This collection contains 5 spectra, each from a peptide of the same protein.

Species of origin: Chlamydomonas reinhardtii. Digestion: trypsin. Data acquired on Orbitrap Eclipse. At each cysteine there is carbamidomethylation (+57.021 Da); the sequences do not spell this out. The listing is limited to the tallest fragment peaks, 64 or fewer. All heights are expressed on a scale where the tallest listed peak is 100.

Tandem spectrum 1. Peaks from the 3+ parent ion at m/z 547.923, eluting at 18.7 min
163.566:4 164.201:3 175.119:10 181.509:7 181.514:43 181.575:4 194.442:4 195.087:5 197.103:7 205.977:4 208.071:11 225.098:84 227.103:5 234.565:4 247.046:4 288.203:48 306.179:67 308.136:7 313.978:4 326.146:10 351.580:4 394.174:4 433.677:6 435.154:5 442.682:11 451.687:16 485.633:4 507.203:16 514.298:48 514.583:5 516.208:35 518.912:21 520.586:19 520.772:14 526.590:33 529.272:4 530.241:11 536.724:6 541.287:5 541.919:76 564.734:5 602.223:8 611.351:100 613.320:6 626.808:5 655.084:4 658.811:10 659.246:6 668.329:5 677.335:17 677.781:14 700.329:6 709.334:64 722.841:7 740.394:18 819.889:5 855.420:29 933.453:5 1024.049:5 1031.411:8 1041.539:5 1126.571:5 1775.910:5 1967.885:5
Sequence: SHTM(ox)EGKDEPPELR
Assignment confidence: 0.99
Fragment ions: 175.119 is y1; 288.203 is y2; 514.298 is y4; 611.351 is y5; 306.179 is y5++; 740.394 is y6; 855.420 is y7; 520.772 is y9++; 658.811 is y11++; 709.334 is y12++; 518.912 is y13+++; 225.098 is b2; 326.146 is b3; 602.223 is b5; 659.246 is b6; 394.174 is b7++; 451.687 is b8++; 1031.411 is b9; 516.208 is b9++; 564.734 is b10++; 677.781 is b12++; 626.808 is y11-CH4SO++; 677.335 is y12-CH4SO++; 700.329 is y12-H2O++; 308.136 is b3-H2O; 442.682 is b8-H2O++; 507.203 is b9-H2O++; 197.103 is a2; 526.590 is prec-CH4SO+++; 541.919 is prec-H2O+++; 227.103 is int EP; 435.154 is int TM(ox)EG

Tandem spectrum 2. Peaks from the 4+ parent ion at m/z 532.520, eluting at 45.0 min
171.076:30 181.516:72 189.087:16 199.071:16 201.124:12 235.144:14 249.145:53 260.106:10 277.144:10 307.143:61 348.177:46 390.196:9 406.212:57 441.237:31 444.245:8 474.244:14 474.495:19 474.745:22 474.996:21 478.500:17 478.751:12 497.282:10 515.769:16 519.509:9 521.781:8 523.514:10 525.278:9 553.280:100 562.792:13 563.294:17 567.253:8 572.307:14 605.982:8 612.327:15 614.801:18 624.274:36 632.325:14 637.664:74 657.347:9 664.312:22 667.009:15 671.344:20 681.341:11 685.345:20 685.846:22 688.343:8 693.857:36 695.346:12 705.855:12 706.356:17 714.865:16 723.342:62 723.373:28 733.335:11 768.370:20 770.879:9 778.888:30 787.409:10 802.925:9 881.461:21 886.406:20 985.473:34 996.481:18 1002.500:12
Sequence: ESPDRGVYVKDLSQFVCK
Assignment confidence: 0.99
Fragment ions: 307.143 is y2; 406.212 is y3; 553.280 is y4; 277.144 is y4++; 681.341 is y5; 768.370 is y6; 881.461 is y7; 996.481 is y8; 562.792 is y9++; 612.327 is y10++; 693.857 is y11++; 637.664 is y16+++; 478.500 is y16++++; 664.312 is y5-NH3; 685.345 is y11-NH3++; 199.071 is b2-H2O; 567.253 is b5-H2O; 624.274 is b6-H2O; 723.342 is b7-H2O; 886.406 is b8-H2O; 985.473 is b9-H2O; 614.801 is b11-H2O++; 671.344 is b12-H2O++; 714.865 is b13-H2O++; 778.888 is b14-H2O++; 189.087 is a2; 201.124 is int LS; 260.106 is int VC; 444.245 is int KDLS; 525.278 is int PDRGV; 688.343 is int PDRGVY; 478.751 is y16++++ isotope; 563.294 is y9++ isotope; 685.846 is y11-NH3++ isotope

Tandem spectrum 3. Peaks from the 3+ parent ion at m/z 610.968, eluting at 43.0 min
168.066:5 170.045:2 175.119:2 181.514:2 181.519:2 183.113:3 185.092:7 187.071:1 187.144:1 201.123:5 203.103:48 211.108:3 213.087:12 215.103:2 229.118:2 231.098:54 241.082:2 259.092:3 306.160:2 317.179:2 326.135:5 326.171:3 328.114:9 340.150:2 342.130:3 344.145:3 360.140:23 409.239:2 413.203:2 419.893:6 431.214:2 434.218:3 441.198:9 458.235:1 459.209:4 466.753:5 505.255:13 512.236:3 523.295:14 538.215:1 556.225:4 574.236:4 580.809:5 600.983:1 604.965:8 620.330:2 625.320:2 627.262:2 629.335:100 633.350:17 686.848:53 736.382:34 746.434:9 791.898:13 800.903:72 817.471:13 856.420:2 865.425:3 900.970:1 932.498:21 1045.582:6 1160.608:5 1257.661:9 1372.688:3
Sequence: TEEVDPDIDAIKAQMR
Assignment confidence: 0.99
Fragment ions: 175.119 is y1; 306.160 is y2; 434.218 is y3; 505.255 is y4; 633.350 is y5; 317.179 is y5++; 746.434 is y6; 817.471 is y7; 409.239 is y7++; 932.498 is y8; 466.753 is y8++; 1045.582 is y9; 523.295 is y9++; 1160.608 is y10; 580.809 is y10++; 1257.661 is y11; 629.335 is y11++; 1372.688 is y12; 686.848 is y12++; 736.382 is y13++; 800.903 is y14++; 865.425 is y15++; 231.098 is b2; 360.140 is b3; 459.209 is b4; 574.236 is b5; 458.235 is y8-NH3++; 620.330 is y11-H2O++; 791.898 is y14-H2O++; 856.420 is y15-H2O++; 213.087 is b2-H2O; 342.130 is b3-H2O; 441.198 is b4-H2O; 556.225 is b5-H2O; 203.103 is a2; 431.214 is a4; 604.965 is prec-H2O+++; 187.071 is int DA; 201.123 is int EV-CO; 211.108 is int EV-H2O; 215.103 is int VD; 229.118 is int EV; 241.082 is int EE-H2O; 259.092 is int EE; 326.135 is int EVD-H2O; 326.171 is int PDI; 328.114 is int DPD; 344.145 is int EVD; 512.236 is int PDIDA; 625.320 is int PDIDAI

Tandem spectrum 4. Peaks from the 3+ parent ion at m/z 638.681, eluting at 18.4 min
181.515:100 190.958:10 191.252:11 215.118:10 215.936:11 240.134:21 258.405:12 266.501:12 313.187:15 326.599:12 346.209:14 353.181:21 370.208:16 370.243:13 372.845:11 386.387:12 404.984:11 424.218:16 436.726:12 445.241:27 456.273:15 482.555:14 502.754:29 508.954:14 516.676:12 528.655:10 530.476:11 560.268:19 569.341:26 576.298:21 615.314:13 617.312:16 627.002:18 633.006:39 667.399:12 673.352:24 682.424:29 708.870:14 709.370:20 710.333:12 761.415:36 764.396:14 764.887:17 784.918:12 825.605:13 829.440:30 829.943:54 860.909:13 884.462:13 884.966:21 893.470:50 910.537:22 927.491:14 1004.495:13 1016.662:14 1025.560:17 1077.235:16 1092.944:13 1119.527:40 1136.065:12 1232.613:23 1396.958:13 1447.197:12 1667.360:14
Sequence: KQLQAIIDDQGKTEAQK
Assignment confidence: 0.99
Fragment ions: 346.209 is y3; 576.298 is y5; 761.415 is y7; 445.241 is y8++; 1004.495 is y9; 502.754 is y9++; 1119.527 is y10; 560.268 is y10++; 1232.613 is y11; 673.352 is y12++; 708.870 is y13++; 829.440 is y15++; 893.470 is y16++; 370.243 is b3; 569.341 is b5; 682.424 is b6; 910.537 is b8; 1025.560 is b9; 784.918 is b14++; 884.462 is b16++; 436.726 is y8-NH3++; 884.966 is y16-NH3++; 240.134 is b2-NH3; 633.006 is prec-NH3+++; 313.187 is int LQA; 370.208 is int QLQ; 709.370 is y13++ isotope; 829.943 is y15++ isotope

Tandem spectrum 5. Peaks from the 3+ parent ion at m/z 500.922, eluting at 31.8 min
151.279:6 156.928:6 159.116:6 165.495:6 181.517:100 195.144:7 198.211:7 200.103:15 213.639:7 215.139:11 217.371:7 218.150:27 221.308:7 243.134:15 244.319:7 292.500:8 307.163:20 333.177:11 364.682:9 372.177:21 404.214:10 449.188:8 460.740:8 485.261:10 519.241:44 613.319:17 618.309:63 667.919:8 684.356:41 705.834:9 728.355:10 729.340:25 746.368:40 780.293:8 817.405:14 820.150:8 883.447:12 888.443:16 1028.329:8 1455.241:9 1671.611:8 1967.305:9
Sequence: LEELQAAQVDADAK
Assignment confidence: 0.99
Fragment ions: 218.150 is y2; 333.177 is y3; 404.214 is y4; 519.241 is y5; 618.309 is y6; 746.368 is y7; 817.405 is y8; 888.443 is y9; 243.134 is b2; 372.177 is b3; 485.261 is b4; 613.319 is b5; 684.356 is b6; 883.447 is b8; 728.355 is y7-H2O; 729.340 is y7-NH3; 364.682 is y7-H2O++; 215.139 is a2; 200.103 is int QA

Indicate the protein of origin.
Kinesin-like protein FLA10 (FLA10, P46869).

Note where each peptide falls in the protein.
SHTMEGKDEPPELR (104-117), ESPDRGVYVKDLSQFVCK (170-187), TEEVDPDIDAIKAQMR (410-425), KQLQAIIDDQGKTEAQK (454-470), LEELQAAQVDADAK (551-564).

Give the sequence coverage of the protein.
Sequence coverage is 10% (79 of 786 residues).